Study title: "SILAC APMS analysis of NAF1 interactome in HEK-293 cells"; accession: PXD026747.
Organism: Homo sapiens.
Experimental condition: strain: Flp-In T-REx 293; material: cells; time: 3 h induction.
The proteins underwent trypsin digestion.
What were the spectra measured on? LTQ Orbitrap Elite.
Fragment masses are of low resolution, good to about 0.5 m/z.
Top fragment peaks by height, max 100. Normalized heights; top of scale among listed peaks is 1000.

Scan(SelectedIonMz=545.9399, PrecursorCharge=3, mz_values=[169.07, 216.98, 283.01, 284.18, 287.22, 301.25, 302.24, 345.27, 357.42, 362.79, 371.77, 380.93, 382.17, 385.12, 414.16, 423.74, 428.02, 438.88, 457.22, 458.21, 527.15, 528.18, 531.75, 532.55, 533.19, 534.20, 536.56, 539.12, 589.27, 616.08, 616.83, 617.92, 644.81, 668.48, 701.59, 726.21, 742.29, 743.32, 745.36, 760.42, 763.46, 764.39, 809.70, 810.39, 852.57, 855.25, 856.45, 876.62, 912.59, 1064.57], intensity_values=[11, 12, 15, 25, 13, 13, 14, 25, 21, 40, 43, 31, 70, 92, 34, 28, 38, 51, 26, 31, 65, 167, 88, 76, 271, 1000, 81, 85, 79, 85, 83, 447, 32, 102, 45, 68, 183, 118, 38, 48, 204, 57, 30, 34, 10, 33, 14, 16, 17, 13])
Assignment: QGDTGDWIGTFLGHK[Label:2H(4)], 99%
Chemical formula: C73H102[2H]4N20O23
Calculated mass: 1634.7991 Da
Error: -0.7 ppm
Explained intensity: 39%
Backbone bonds with an ion: 9 of 14
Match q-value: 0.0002
From protein: Serine-threonine kinase receptor-associated protein (STRAP, Q9Y3F4)
Species: Homo sapiens
Measured neutral mass: 1634.798 Da
Stretches of unproven order: Q1-G2, G9-F11, G13-K15
Explained peaks: {"345.27": "y3", "458.21": "y4", "763.46": "y7", "382.17": "y7(2+)", "876.62": "y8", "438.88": "y8(2+)", "531.75": "y9(2+)", "589.27": "y10(2+)", "617.92": "y11(2+)", "668.48": "y12(2+)", "726.21": "y13(2+)", "760.42": "b7", "380.93": "b7(2+)", "284.18": "b3-17", "385.12": "b4-17", "742.29": "b7-18", "371.77": "b7-18(2+)", "764.39": "y7+i"}